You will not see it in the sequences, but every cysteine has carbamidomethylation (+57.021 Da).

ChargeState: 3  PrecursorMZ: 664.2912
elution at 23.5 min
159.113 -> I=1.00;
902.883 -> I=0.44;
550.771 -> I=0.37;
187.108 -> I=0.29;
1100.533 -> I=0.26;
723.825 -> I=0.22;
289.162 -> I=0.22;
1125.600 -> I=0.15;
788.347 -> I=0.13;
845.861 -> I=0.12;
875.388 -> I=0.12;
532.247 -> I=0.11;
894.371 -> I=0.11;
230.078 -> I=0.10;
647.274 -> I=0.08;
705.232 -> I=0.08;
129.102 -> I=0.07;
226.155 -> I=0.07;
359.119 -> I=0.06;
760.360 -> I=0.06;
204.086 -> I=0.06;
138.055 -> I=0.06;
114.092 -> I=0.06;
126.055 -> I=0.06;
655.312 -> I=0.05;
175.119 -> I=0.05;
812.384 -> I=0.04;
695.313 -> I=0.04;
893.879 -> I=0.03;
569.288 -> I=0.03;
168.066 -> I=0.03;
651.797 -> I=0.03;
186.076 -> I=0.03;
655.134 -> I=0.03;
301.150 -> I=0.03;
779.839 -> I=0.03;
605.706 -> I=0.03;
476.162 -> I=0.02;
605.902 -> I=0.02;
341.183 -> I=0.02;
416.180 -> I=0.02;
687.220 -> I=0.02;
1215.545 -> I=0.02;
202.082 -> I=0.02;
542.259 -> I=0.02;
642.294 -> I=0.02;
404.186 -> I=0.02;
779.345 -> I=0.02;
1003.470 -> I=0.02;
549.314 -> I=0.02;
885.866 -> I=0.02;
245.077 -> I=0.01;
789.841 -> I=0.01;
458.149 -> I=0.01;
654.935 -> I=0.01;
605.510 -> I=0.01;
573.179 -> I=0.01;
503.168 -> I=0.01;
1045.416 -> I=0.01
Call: SVNDEGSSDPKDIDQDNR
Reliability: 0.99
Runners-up: none
Mods: none
Elemental formula: C77H123N25O37
Error: +0.3 ppm
Cleavages seen: 15 of 17
Protein's organism: Homo sapiens
Precursor neutral mass: 1989.852 Da
Assignments: a2 at 159.11, y1 at 175.12, b2 at 187.11, int ND-CO at 202.08, int PK at 226.16, int ND at 230.08, int DE at 245.08, y2 at 289.16, b3 at 301.15, int DPK at 341.18, int NDE at 359.12, y3 at 404.19, b4 at 416.18, y4 at 532.25, y9-NH3++ at 542.26, y9++ at 550.77, y5 at 647.27, y11++ at 651.80, y12++ at 695.31, y13++ at 723.83, y6 at 760.36, y14-H2O++ at 779.35, y14-NH3++ at 779.84, y14++ at 788.35, y15++ at 845.86, y7 at 875.39, y16-H2O++ at 893.88, y16-NH3++ at 894.37, y16++ at 902.88, y8 at 1003.47, y9 at 1100.53

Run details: Material from Homo sapiens was analysed. Experimental condition: strain: HEK293T; medium: DMEM with 10% fetal calf serum and 2 mM glutamine; method: Q Exactive, HCD, label-free. Digestion enzyme: trypsin. The technique used to fragment the peptides was HCD.